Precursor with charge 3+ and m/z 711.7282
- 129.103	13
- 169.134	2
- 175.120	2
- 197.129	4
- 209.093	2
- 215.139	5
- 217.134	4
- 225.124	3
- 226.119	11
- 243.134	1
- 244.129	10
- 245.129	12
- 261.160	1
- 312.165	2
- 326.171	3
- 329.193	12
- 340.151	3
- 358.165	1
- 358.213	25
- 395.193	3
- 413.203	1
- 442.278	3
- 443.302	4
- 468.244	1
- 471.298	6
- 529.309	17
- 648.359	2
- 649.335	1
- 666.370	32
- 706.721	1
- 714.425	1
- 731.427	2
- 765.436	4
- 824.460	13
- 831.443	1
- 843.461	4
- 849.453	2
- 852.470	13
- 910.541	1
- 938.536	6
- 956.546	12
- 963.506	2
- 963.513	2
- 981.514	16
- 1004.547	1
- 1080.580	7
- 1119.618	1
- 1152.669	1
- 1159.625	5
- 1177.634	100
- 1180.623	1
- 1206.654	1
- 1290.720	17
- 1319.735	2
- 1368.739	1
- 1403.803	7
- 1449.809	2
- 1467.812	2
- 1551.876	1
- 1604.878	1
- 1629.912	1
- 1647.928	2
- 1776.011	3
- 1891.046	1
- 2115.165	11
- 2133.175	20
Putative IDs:
1. ELDKPFLLPVESVHSIPGR (0.99)
Modifications: none; Theoretical neutral mass: 2132.1630 Da; Mass error: -0.1 ppm; Explained intensity: 87%; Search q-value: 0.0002; Neutral mass: 2132.163 Da
Annotated peaks: y(11) (1177.634), y(6) (666.370), int(PFL) (358.213), parent (2133.175), y(5) (529.309), y(12) (1290.720), y(9) (981.514), y(15)^2 (824.460), y(8) (852.470), int(PF) (245.129), b(8) (956.546), y(3) (329.193), int(DK) (244.129), y(13) (1403.803), y(10) (1080.580), int(PFLL) (471.298), b(8)-H2O (938.536), a(2) (215.139), y(11)-H2O (1159.625), b(7) (843.461), int(PV) (197.129), int(PF-CO) (217.134), y(7) (765.436), y(4) (442.278), int(PVE) (326.171), y(16) (1776.011), b(2)-H2O (225.124), b(3)-H2O (340.151), int(PV-CO) (169.134), y(6)-H2O (648.359), y(3)-NH3 (312.165), y(15) (1647.928), y(1) (175.120), y(9)-H2O (963.506), b(13)-H2O (1449.809), b(13) (1467.812), int(FL) (261.160), b(4)-H2O (468.244), y(17) (1891.046), y(15)-H2O (1629.912), int(PVES) (413.203), b(10) (1152.669), int(PVESVH) (649.335), b(3) (358.165), b(2) (243.134), b(12) (1368.739), b(14) (1604.878)

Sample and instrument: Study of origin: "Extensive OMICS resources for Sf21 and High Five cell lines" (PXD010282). The study covers Spodoptera frugiperda and Trichoplusia ni. Sample details: strain: High Five; material: cells; extract: tryptic peptides, high pH reversed-phase prefractionated; method: MaxQuant Andromeda peak list, HCD FTMS. Digestion enzyme: trypsin. Where isotope peaks gave a fragment's charge, it was converted to its singly charged m/z.